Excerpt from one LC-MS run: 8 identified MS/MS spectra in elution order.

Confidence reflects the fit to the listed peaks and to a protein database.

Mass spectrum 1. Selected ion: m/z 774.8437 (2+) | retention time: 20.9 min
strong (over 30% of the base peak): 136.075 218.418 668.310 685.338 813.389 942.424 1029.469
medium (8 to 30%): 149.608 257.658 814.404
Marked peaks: 685.338 [y(7)], 813.389 [y(9) +GA], 942.424 [y(10) +E], 1029.469 [y(11) +S], 668.310 [y(7)-NH3], 136.075 [imm Y]
Match: GGYNQSEGAPGNGGQR [90%]
Mass error: +1.0 ppm | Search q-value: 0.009 | Precursor neutral mass: 1547.673 Da

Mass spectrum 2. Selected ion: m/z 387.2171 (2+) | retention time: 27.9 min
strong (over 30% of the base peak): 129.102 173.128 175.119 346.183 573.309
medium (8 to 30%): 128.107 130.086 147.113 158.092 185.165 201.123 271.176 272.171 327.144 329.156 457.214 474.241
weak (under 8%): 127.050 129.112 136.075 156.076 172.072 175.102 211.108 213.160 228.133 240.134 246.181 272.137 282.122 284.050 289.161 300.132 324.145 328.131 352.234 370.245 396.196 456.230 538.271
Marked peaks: 175.119 [y(1) +R], 289.161 [y(3) +GG], 346.183 [y(4) +G], 474.241 [y(5) +Q], 573.309 [y(6) +V], 201.123 [b(2) +SI], 158.092 [y(1)-NH3], 272.137 [y(3)-NH3], 329.156 [y(4)-NH3], 457.214 [y(5)-NH3], 173.128 [a(2)], 172.072 [GGG internal], 185.165 [IV-CO internal], 213.160 [IV internal], 228.133 [VQ internal], 300.132 [QGGG internal], 129.112 [imm R]
Match: SIVQGGGR [99%]
Mass error: +0.6 ppm | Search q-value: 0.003 | Precursor neutral mass: 772.420 Da

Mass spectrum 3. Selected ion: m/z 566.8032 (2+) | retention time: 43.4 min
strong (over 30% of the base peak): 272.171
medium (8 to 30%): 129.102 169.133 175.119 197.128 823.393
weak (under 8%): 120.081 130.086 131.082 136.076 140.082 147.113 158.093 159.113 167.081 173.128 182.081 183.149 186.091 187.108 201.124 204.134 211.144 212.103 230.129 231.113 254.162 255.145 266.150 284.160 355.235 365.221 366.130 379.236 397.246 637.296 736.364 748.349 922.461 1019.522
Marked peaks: 175.119 [y(1) +R], 272.171 [y(2) +P], 922.461 [y(8)], 1019.522 [y(9) +P], 211.144 [b(2) +LP], 158.093 [y(1)-NH3], 254.162 [y(2)-H2O], 255.145 [y(2)-NH3], 183.149 [a(2)], 173.128 [VT-CO internal], 201.124 [VT internal], 120.081 [imm F]
Match: LPTFSDVTPR [90%]
Mass error: -0.5 ppm | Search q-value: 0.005 | Precursor neutral mass: 1131.592 Da

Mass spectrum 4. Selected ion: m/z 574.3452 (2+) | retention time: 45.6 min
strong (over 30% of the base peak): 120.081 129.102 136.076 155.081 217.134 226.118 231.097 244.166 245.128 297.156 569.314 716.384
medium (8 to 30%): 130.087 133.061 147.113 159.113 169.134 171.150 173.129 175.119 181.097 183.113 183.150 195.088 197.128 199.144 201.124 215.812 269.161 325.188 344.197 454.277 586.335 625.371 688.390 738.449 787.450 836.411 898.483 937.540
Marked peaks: 147.113 [y(1) +K], 244.166 [y(2) +P], 625.371 [y(6)], 738.449 [y(7) +L], 937.540 [y(10) +GAA], 129.102 [y(1)-H2O], 130.087 [y(1)-NH3], 183.150 [a(2)]
Match: LPGAALGPVQPK [90%]
Mass error: -0.2 ppm | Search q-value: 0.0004 | Precursor neutral mass: 1146.676 Da

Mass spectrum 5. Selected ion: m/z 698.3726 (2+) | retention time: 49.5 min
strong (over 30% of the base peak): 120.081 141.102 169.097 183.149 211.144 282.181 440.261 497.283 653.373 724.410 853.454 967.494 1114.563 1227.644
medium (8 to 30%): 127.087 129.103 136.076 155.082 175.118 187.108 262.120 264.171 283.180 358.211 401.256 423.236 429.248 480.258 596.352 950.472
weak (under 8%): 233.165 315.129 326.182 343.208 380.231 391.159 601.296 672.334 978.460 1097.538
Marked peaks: 175.118 [y(1) +R], 343.208 [y(3) +PA], 440.261 [y(4) +P], 497.283 [y(5) +G], 596.352 [y(6) +V], 653.373 [y(7) +G], 724.410 [y(8) +A], 853.454 [y(9) +E], 967.494 [y(10) +N], 1114.563 [y(11) +F], 1227.644 [y(12) +L], 169.097 [b(2) +AP], 282.181 [b(3) +L], 429.248 [b(4) +F], 672.334 [b(6) +NE], 326.182 [y(3)-NH3], 423.236 [y(4)-NH3], 480.258 [y(5)-NH3], 950.472 [y(10)-NH3], 1097.538 [y(11)-NH3], 264.171 [b(3)-H2O], 141.102 [a(2)], 401.256 [a(4)], 127.087 [GP-CO internal], 155.082 [GP internal], 183.149 [PL-CO internal], 211.144 [PL internal], 262.120 [FN internal], 315.129 [NEA internal], 358.211 [PLF internal], 391.159 [FNE internal], 601.296 [PLFNE internal], 120.081 [imm F]
Match: APLFNEAGVGPPAR [99%]
Mass error: -0.0 ppm | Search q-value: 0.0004 | Precursor neutral mass: 1394.731 Da

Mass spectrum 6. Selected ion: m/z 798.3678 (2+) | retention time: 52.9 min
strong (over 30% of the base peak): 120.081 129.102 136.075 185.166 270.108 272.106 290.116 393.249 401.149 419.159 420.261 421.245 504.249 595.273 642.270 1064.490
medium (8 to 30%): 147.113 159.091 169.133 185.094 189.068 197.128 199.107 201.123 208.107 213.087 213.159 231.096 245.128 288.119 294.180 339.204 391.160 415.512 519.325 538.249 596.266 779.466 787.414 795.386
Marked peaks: 147.113 [y(1) +K], 294.180 [y(2) +F], 538.249 [y(4) +DE], 595.273 [y(5) +G], 795.386 [y(7) +SL], 1064.490 [y(10) +PGD], 189.068 [b(2) +MG], 290.116 [b(3) +T], 419.159 [b(4) +E], 129.102 [y(1)-H2O], 272.106 [b(3)-H2O], 401.149 [b(4)-H2O], 270.108 [PGD internal], 288.119 [GTE internal], 120.081 [imm F]
Match: MGTEIPGDSLGDEFK [99%]
Mass error: +1.6 ppm | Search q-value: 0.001 | Precursor neutral mass: 1594.721 Da

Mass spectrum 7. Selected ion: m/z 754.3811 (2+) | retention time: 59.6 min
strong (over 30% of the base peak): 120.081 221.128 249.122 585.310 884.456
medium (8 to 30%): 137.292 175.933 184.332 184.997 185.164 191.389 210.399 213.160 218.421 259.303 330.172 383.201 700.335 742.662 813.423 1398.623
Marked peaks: 585.310 [y(6)], 700.335 [y(7) +D], 813.423 [y(8) +I], 884.456 [y(9) +A], 249.122 [b(2) +TF], 383.201 [y(4)-NH3], 221.128 [a(2)], 120.081 [imm F]
Match: TFFDIAIDGQPAGR [90%]
Mass error: +0.6 ppm | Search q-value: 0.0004 | Precursor neutral mass: 1506.748 Da

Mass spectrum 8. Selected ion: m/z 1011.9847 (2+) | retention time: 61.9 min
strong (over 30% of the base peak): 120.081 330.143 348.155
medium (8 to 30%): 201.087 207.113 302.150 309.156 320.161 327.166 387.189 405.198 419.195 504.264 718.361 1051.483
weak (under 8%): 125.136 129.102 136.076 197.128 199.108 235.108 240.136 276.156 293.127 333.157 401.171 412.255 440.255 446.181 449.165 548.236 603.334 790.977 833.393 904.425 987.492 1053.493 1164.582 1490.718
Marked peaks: 276.156 [y(2) +EK], 405.198 [y(3) +E], 504.264 [y(4) +V], 603.334 [y(5) +V], 718.361 [y(6) +D], 833.393 [y(7) +D], 904.425 [y(8) +A], 1051.483 [y(9) +F], 1164.582 [y(10) +I], 1490.718 [y(13) +PTQ], 201.087 [b(2) +[Acetyl]-AS], 348.155 [b(3) +F], 419.195 [b(4) +A], 129.102 [y(1)-H2O], 387.189 [y(3)-H2O], 330.143 [b(3)-H2O], 320.161 [a(3)], 199.108 [PT internal], 207.113 [SF-CO internal], 235.108 [SF internal], 309.156 [PTQ-H2O internal], 327.166 [PTQ internal], 333.157 [FAN internal], 449.165 [FADD internal], 120.081 [imm F]
Match: [Acetyl]-ASFANPTQIFADDVVEEK [99%]
Mass error: -1.7 ppm | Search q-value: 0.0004 | Precursor neutral mass: 2021.955 Da

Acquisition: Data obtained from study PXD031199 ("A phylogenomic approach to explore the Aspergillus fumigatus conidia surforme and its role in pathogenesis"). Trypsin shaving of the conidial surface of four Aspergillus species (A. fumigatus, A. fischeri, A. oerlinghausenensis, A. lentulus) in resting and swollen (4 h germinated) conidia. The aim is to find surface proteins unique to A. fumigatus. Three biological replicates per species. The sample: material: conidial surface peptides (trypsin shaving); medium: potato dextrose agar. Proteins were digested with trypsin. Instrument | Q Exactive HF.